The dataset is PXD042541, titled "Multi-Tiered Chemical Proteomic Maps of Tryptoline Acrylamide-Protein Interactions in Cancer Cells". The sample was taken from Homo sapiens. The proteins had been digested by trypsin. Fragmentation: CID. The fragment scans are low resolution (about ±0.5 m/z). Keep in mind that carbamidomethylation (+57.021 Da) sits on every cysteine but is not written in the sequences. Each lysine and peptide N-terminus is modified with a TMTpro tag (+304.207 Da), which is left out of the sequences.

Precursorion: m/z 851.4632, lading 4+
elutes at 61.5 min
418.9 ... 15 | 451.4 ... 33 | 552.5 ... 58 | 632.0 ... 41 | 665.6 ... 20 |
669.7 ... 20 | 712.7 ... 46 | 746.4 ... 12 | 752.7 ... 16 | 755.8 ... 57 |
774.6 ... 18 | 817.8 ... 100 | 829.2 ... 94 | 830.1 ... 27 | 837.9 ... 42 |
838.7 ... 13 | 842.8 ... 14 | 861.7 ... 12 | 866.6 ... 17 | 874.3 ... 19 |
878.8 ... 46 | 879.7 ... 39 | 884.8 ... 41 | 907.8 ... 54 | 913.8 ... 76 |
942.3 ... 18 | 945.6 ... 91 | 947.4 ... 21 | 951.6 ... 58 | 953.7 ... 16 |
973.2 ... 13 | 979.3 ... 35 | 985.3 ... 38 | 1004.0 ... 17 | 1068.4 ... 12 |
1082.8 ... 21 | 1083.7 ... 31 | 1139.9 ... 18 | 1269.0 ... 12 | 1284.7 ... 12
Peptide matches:
  KVPSEASFSDVHLEEGESNSLTK [99%]
Share of listed intensity explained: 69% | Backbone bonds with an ion: 14 of 22 | Species: Homo sapiens
What each peak is:
451.4  y1
552.5  y2
665.6  y3
752.7  y4
866.6  y5
953.7  y6
1082.8  y7
1139.9  y8
1269.0  y9
874.3  y13^2
418.9  b2^2
829.2  b10^2
878.8  b11^2
947.4  b12^2
632.0  b12^3
1004.0  b13^2
669.7  b13^3
1068.4  b14^2
712.7  b14^3
774.6  b16^3
817.8  b17^3
884.8  b19^3
913.8  b20^3
951.6  b21^3
985.3  b22^3
755.8  b15^3 or y11^2